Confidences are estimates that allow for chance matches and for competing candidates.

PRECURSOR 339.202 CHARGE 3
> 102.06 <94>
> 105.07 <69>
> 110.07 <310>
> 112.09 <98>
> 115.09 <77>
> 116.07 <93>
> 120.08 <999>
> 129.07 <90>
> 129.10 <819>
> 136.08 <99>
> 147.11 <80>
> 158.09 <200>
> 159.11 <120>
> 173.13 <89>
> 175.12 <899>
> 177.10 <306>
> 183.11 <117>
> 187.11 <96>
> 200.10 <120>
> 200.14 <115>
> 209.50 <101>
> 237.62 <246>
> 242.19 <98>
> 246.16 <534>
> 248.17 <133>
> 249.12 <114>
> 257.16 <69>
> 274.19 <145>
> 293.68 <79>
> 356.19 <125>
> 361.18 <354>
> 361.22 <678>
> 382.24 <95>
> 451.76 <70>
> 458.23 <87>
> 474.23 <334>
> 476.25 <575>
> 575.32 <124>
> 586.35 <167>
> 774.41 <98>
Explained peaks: {"imm R-NH3": 112.09, "y1-NH3+": 158.09, "y1+": 175.12, "b2+": 242.19, "y2-NH3+": 257.16, "y2+": 274.19, "y3+": 361.22, "y8++": 451.76, "y4-H2O+": 458.23, "y4+": 476.25, "y5+": 575.32, "y7+": 774.41}
Sequence: LKAQVDSVR
Match confidence: 99%
Mods: none | Calculated monoisotopic mass: 1014.5822 Da | Backbone bonds with an ion: 7 of 8 | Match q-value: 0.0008 | Observed mass: 1014.584 Da | Residues the ladder does not order: A3-Q4

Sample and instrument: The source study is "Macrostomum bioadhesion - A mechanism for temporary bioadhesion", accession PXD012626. Species sampled: Macrostomum lignano. Sample conditions: strain: DV1. Proteolysis was carried out with trypsin. These are HCD spectra acquired on Q Exactive.